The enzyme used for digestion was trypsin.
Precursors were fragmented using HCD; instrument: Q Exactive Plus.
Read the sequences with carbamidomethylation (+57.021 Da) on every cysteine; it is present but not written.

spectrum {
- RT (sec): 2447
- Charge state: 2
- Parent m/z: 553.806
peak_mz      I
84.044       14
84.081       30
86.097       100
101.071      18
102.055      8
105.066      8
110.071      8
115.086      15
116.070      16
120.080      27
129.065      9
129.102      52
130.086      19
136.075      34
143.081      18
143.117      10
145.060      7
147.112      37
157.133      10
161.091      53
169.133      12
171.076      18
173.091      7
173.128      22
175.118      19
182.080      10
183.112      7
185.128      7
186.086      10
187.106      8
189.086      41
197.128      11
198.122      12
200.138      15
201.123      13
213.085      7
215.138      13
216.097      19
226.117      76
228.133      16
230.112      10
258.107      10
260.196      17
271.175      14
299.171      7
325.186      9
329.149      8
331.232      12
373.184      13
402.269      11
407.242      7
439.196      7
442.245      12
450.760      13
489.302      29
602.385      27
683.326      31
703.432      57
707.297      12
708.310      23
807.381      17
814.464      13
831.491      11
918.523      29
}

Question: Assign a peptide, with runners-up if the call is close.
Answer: TSSQTLSAALK - 99%

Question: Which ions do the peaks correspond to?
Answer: y(1) at 147.112 | y(2) at 260.196 | y(3) at 331.232 | y(4) at 402.269 | y(5) at 489.302 | y(6) at 602.385 | y(7) at 703.432 | y(8) at 831.491 | y(9) at 918.523 | b(2) at 189.086 | y(1)-H2O at 129.102 | y(1)-NH3 at 130.086 | y(8)-NH3 at 814.464 | y(8)-H2O²⁺ at 407.242 | y(9)-H2O²⁺ at 450.760 | b(2)-H2O at 171.076 | b(3)-H2O at 258.107 | a(2) at 161.091 | int AA-CO at 115.086 | int AA at 143.081 | int AL-CO at 157.133 | int LS-CO at 173.128 | int LS-H2O at 183.112 | int AL at 185.128 | int TL-H2O at 197.128 | int LS at 201.123 | int TL at 215.138 | int SQ at 216.097 | int QT at 230.112 | imm Q-NH3 at 84.044 | imm K-NH3 at 84.081 | imm L/I at 86.097 | imm Q at 101.071

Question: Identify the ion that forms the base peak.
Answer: The ion at m/z 86.097 is imm L/I, corresponding to the immonium ion of leucine or isoleucine.

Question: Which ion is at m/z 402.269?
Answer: The peak at m/z 402.269 belongs to y(4), i.e. the last 4 residues (AALK), charge 1+.